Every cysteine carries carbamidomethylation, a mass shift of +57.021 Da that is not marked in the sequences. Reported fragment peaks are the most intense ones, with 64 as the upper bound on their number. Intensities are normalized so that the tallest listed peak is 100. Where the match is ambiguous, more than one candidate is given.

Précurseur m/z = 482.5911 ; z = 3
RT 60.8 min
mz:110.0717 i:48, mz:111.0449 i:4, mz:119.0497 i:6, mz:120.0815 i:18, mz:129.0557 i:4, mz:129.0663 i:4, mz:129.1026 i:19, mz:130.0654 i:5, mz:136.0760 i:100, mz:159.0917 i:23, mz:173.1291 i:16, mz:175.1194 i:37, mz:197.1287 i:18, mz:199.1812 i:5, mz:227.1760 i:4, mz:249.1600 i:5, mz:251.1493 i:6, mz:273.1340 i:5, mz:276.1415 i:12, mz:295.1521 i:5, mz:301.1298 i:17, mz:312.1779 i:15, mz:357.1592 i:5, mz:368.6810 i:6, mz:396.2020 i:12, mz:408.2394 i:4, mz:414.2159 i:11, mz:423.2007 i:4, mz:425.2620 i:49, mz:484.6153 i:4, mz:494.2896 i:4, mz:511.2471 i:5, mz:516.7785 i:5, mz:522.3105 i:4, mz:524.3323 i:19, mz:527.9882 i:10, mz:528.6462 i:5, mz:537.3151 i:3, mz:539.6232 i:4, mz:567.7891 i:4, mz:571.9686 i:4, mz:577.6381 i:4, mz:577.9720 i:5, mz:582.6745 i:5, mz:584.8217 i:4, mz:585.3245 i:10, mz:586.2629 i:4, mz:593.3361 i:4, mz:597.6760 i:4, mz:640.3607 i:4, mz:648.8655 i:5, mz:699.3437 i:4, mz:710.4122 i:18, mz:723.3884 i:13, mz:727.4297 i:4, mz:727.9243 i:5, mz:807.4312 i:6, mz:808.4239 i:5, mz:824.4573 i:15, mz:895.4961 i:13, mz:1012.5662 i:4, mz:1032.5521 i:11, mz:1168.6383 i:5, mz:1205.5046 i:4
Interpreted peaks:
175.1194,y1 +R
312.1779,y2 +H
425.2620,y3 +L
524.3323,y4 +V
710.4122,y5 +W
824.4573,y6 +N
895.4961,y7 +A
1032.5521,y8 +H
516.7785,y8++
301.1298,b2 +HY
414.2159,b3 +L
276.1415,b4++ +H
368.6810,b6++ +AN
511.2471,b8++ +WV
567.7891,b9++ +L
295.1521,y2-NH3
408.2394,y3-NH3
807.4312,y6-NH3
396.2020,b3-H2O
273.1340,a2
723.3884,prec++
251.1493,internal LH
110.0717,imm H
136.0760,imm Y
159.0917,imm W
Possible identities:
* HYLHANWVLHR | 0.99
Molecular formula: C68H96N22O14 | Matched intensity: 66% | Backbone bonds with an ion: 9 of 10 | Observed mass: 1444.751 Da

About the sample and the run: Material from Homo sapiens was analysed. Method used for fragmentation: HCD.